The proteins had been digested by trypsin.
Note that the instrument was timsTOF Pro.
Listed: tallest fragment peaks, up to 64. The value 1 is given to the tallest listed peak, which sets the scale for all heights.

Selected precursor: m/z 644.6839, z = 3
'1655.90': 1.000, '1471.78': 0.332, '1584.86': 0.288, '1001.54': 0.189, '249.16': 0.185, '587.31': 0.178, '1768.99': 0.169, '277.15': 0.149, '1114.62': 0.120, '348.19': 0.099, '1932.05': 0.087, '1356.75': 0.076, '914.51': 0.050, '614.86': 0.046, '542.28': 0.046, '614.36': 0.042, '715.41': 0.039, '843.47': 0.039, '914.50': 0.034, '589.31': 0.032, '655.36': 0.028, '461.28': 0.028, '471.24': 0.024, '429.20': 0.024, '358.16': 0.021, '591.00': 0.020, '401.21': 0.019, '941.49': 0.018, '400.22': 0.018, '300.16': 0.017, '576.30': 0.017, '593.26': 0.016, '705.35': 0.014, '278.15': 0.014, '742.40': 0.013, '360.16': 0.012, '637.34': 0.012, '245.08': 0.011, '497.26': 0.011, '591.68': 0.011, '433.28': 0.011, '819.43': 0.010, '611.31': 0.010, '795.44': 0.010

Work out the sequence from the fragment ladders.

Neutral precursor mass: 1931.030 Da, from m/z 644.6839 at charge 3+.

y-ion series, C-terminus onward, starting at 19.018 (water plus a proton):
y 587.31: +568.29 = unidentified residues
y 715.41: +128.10 = K
y 843.47: +128.06 = Q
y 914.51: +71.04 = A
y 1001.54: +87.03 = S
y 1114.62: +113.08 = L/I
y 1356.75: +242.13 = perhaps E + L/I, or K + N (order unknown)
y 1471.78: +115.03 = D
y 1584.86: +113.08 = L/I
y 1655.90: +71.04 = A
y 1768.99: +113.09 = L/I
MH+ minus the last y ion: 163.05 = Y

For the b series, read from the N-terminus and start from a proton (1.007):
b2 277.15: +276.14 = perhaps L/I + Y (order unknown)
b3 348.19: +71.04 = A
b4 461.28: +113.09 = L/I
b5 576.30: +115.02 = D
b6 705.35: +129.05 = E

The complement of y 1114.62 lies 113.07 from b 705.35: L/I

Sequence with mass gaps: YLALDELLSAQK(568.29 Da). Mass does not tell L from I, so L stands for either.

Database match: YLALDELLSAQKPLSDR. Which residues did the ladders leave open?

568.29: PLSDR, 568.297 by calculation
The whole peptide comes to 1931.036 Da, against 1931.030 measured.

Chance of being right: 0.99
Peak identities: y15 at 1655.90, y13 at 1471.78, y14 at 1584.86, y9 at 1001.54, a2 at 249.16, y5 at 587.31, y16 at 1768.99, b2 at 277.15, y10 at 1114.62, b3 at 348.19, precursor at 1932.05, y12 at 1356.75, y8 at 914.51, y11^2 13C at 614.86, y11^2 at 614.36, y6 at 715.41, y7 at 843.47, b4 at 461.28, internal LDEL at 471.24, internal ALDE at 429.20, internal LDE at 358.16, internal ALD at 300.16, b5 at 576.30, b6 at 705.35, internal DE at 245.08, a4 at 433.28